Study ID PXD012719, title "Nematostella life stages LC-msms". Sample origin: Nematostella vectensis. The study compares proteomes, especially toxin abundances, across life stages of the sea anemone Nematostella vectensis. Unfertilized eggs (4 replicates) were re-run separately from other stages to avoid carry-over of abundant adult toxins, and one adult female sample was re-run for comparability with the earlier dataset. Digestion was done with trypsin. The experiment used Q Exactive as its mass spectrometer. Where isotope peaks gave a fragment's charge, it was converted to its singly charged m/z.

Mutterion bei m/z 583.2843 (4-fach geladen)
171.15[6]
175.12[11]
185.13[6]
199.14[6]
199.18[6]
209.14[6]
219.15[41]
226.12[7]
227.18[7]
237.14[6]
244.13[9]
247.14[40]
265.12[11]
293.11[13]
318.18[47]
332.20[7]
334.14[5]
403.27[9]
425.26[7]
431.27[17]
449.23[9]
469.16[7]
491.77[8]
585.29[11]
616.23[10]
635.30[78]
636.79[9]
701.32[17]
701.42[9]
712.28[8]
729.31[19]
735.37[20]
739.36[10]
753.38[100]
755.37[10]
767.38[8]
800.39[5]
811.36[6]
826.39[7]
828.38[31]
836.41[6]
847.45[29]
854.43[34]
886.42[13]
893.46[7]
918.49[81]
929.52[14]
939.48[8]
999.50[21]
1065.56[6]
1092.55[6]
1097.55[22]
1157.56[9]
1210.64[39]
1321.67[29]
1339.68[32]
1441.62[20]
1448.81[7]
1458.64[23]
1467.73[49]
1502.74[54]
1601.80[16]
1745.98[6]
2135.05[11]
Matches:
#1 NC[Carbamidomethyl]GHFLVYELDKTPAC[Carbamidomethyl]HLR (99%)
Chemical formula: C102H156N30O29S2
Calculated mass: 2329.1096 Da
Precursor error: -0.6 ppm
Matched intensity: 40%
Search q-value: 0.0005
From protein: UMOD/GP2/OIT3-like D8C domain-containing protein (NEMVEDRAFT_v1g242253, A7S1S9)
Protein's organism: Nematostella vectensis
Residues the ladder does not order: C2-H4, P14-A15, H17-L18
Annotated peaks:
y1: 175.12
y3: 425.26
b4: 469.16
y8 2+: 491.77
y4: 585.29
b5: 616.23
a6: 701.32
b6-NH3: 712.28
b6: 729.31
y18 3+: 739.36
y6: 753.38
a7: 800.39
b7-NH3: 811.36
b7: 828.38
y7-H2O: 836.41
y7: 854.43
y9: 1097.55
y10: 1210.64
y11-H2O: 1321.67
y11: 1339.68
y12: 1502.74
y13: 1601.80